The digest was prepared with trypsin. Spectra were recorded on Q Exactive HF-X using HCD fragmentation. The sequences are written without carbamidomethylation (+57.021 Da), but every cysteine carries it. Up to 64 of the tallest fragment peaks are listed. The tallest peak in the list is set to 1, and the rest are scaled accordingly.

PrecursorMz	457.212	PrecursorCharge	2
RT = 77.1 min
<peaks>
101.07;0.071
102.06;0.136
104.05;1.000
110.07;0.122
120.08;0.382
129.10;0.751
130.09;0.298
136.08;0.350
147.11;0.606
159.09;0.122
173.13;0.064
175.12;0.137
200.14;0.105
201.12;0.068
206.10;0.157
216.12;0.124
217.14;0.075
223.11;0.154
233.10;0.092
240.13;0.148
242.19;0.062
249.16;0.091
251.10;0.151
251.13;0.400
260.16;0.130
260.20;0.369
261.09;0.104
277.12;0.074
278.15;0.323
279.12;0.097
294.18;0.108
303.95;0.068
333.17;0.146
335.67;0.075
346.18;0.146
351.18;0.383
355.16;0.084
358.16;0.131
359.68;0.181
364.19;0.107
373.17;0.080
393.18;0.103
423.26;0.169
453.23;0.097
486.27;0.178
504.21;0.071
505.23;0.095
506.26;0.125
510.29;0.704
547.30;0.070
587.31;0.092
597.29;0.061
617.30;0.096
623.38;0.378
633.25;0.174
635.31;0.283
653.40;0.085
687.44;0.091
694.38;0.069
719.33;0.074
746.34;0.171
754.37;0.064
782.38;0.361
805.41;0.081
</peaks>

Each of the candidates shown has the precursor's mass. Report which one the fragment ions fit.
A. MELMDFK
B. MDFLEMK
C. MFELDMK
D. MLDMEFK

Option C: MFELDMK.

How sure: 99%
Annotation:
mz,ion
102.06,imm. E
104.05,imm. M
120.08,imm. F
129.10,y1-H2O
130.09,y1-NH3
147.11,y1
278.15,y2
279.12,b2
358.16,int. ELD
393.18,y3
505.23,int. FELD
506.26,y4
617.30,y5-H2O
635.31,y5
782.38,y6